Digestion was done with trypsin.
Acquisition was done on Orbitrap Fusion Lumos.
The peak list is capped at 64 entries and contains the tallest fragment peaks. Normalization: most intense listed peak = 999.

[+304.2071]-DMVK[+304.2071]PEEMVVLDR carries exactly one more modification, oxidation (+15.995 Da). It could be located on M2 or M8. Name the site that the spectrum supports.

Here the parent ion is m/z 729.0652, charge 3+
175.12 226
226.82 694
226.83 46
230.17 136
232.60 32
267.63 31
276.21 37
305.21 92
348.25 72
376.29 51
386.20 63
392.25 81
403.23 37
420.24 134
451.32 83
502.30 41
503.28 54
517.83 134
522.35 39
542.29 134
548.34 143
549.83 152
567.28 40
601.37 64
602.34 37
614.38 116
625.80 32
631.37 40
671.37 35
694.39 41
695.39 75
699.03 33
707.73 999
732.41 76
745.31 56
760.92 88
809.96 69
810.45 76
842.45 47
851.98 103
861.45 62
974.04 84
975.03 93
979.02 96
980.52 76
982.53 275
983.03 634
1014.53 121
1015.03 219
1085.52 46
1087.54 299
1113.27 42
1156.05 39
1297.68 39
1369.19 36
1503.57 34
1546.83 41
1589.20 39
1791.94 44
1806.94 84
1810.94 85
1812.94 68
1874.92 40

The assignment to M2 agrees with b4++ at 549.83, y6 at 732.41 and y9 at 1087.54, while the assignment to M8 does not. Site = M2; peptide = [+304.2071]-DM[+15.9949]VK[+304.2071]PEEMVVLDR.

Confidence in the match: confident
Fragment annotation: y1 +R at 175.12, y3 +LD at 403.23, y4 +V at 502.30, y5 +V at 601.37, y6 +M at 732.41, y7 +E at 861.45, y9 +PE at 1087.54, y11++ +VK[+304.2071] at 809.96, b1 +[+304.2071]-D at 420.24, b2 +M[+15.9949] at 567.28, b4++ +VK[+304.2071] at 549.83, b9++ at 842.45, y3-NH3 at 386.20, b2-CH4SO at 503.28, b3-CH4SO at 602.34, a1 at 392.25, precursor-CH4SO+++ at 707.73, tag ion at 305.21